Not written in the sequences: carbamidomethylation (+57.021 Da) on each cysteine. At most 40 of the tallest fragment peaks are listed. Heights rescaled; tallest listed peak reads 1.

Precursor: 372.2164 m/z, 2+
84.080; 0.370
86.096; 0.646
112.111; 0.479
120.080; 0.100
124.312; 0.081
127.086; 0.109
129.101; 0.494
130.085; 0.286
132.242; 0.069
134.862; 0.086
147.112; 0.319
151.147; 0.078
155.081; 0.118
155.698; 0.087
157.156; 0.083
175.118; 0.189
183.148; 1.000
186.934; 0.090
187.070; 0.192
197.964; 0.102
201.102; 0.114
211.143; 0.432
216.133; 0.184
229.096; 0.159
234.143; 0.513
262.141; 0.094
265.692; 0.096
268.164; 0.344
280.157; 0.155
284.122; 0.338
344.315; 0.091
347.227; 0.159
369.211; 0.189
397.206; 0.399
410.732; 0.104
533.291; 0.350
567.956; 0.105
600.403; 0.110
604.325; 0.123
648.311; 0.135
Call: [Delta:H(2)C(2)]-LAGELSK
P(correct): 0.90
Theoretical neutral mass: 742.4225 Da | Intensity explained: 71% | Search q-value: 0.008 | Protein's organism: Flavobacterium johnsoniae | Precursor neutral mass: 742.418 Da | Stretches of unproven order: none
Identified fragments: 84.080 -> imm(K-NH3), 86.096 -> imm(L/I), 112.111 -> a1+, 129.101 -> y1-H2O+, 130.085 -> y1-NH3+, 147.112 -> y1+, 183.148 -> a2+, 187.070 -> int. GE, 211.143 -> b2+, 216.133 -> y2-H2O+, 234.143 -> y2+, 268.164 -> b3+, 347.227 -> y3+, 369.211 -> a4+, 397.206 -> b4+, 533.291 -> y5+, 604.325 -> y6+

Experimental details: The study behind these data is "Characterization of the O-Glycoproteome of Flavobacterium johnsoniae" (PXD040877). organism=Flavobacterium johnsoniae UW101. Conditions of this sample: strain: UW101; material: soluble fraction; extract: SDS-PAGE gel bands, trypsin digest. The proteins underwent trypsin digestion. Tandem mass spectra were obtained on Orbitrap Fusion Lumos.